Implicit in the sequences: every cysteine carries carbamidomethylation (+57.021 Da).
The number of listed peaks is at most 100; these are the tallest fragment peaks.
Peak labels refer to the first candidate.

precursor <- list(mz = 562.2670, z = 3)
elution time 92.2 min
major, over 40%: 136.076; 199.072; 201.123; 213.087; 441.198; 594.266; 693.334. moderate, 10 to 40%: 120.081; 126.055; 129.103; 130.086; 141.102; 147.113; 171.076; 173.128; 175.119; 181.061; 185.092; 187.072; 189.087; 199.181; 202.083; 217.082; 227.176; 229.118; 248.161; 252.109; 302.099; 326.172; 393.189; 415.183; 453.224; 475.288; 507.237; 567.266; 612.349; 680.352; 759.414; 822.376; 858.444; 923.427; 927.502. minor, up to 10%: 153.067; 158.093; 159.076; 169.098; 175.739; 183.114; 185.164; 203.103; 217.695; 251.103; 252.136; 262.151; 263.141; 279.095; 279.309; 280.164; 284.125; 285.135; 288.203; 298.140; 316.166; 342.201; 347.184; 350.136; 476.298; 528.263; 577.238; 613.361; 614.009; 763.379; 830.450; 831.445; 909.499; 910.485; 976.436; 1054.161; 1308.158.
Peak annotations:
  175.119 y1 +R
  262.151 y2 +S
  393.189 y3 +M
  507.237 y4 +N
  594.266 y5 +S
  693.334 y6 +V
  822.376 y7 +E
  923.427 y8 +T
  227.176 b2 +IL
  342.201 b3 +D
  528.263 b5 +AD
  158.093 y1-NH3
  577.238 y5-NH3
  199.181 a2
  302.099 internal DAD
  350.136 internal ADY
  415.183 internal LDAD
  136.076 immonium Y
Peptide call: ILDADYATEVSNMSR, probability 0.99
Modified residues: none | Chemical formula: C70H113N19O27S | Calculated monoisotopic mass: 1683.7774 Da | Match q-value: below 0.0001
Probable second peptide in the scan: ESVPDLDPAFHNLTK (3+, m/z 561.62): y1 147.113, b2 217.082, y2 248.161, y4 475.288, y5 612.349, y6 759.414, y7 830.450, y8 927.502

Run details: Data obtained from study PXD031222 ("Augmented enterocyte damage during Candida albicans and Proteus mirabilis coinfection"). The study's record names Candida albicans and Proteus mirabilis HI4320. The sample: strain: HI4320; medium: KBM cell culture medium; treatment: none (unconditioned medium); time: 5 h. The enzyme used for digestion was trypsin. Instrument | Q Exactive HF.